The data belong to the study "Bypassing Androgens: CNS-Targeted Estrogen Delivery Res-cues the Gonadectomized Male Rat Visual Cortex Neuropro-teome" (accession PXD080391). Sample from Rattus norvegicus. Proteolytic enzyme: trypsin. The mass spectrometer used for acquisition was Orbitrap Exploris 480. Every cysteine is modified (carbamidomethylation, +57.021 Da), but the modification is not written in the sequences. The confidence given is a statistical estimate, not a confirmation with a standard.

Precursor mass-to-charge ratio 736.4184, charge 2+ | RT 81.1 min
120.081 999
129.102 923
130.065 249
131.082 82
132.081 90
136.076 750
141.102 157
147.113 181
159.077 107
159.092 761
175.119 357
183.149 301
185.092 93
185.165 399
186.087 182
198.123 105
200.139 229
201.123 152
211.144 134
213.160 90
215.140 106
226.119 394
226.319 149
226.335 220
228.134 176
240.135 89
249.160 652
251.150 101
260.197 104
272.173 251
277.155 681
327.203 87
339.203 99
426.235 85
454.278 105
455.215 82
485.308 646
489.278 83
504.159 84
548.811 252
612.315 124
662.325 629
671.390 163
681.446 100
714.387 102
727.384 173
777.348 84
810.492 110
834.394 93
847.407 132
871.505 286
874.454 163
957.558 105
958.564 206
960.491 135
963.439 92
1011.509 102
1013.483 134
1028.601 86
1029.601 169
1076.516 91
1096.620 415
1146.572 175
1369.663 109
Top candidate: LYVPQSLWPQIK
Estimated probability: 99%
PTMs: none
Theoretical neutral mass: 1470.8235 Da
Precursor error: -0.8 ppm
Explained intensity: 41%
Bonds covered: 7 of 11
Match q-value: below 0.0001
Observed mass: 1470.822 Da
Order not shown by the fragments: L1-Y2, P4-Q5, S6-L7, P9-Q10
Ion assignments: 129.102 is y1-H2O; 136.076 is immonium Y; 147.113 is y1; 159.092 is immonium W; 249.160 is a2; 260.197 is y2; 277.155 is b2; 339.203 is int PQI; 426.235 is int PQSL; 485.308 is y4; 548.811 is y9++; 612.315 is int PQSLW; 671.390 is y5; 871.505 is y7; 1096.620 is y9
Probably co-isolated: FKEPPAYGPMCDILWSDPLEDFGNEKTQEHFTHNTVR [z=6] - 175.119 is y1; 489.278 is y4; 727.384 is y6; 874.454 is y7; 1011.509 is y8; 1369.663 is y11